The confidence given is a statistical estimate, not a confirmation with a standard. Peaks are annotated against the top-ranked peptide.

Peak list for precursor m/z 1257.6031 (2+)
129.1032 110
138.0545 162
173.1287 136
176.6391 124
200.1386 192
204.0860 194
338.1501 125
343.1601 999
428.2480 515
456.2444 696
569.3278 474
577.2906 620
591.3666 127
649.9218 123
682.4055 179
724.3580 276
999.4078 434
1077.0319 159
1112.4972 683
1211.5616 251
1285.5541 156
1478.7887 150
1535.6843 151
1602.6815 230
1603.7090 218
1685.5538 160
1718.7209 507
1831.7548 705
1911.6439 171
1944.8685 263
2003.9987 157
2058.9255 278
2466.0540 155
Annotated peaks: 343.16 (b_3); 1831.75 (y_17); 456.24 (b_4); 1112.50 (y_10); 577.29 (y_6); 428.25 (a_4); 569.33 (b_5); 999.41 (y_9); 724.36 (y_7); 1944.87 (y_18); 1211.56 (y_11); 682.41 (b_6); 1077.03 (y_20-H2O++); 129.10 (y_1-H2O)
Leading candidate: VENILLNDGGNYVLC(+57.02)DFGSATNK as its M+1 isotope
Match confidence: good, 85%
Runners-up: nothing close
Calculated mass: 2512.1904 Da
Bond coverage: 9 of 22
Protein match: BMP-2-inducible protein kinase (BMP2K, Q9NSY1)
Protein positions: 183-205
Protein's organism: Homo sapiens
Residues the ladder does not order: V1-N3, N7-Y12, C15-D16, G18-K23

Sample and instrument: Organism(s): Homo sapiens. Sample details: fraction: 09. Digestion: trypsin. The spectra were recorded with HCD fragmentation.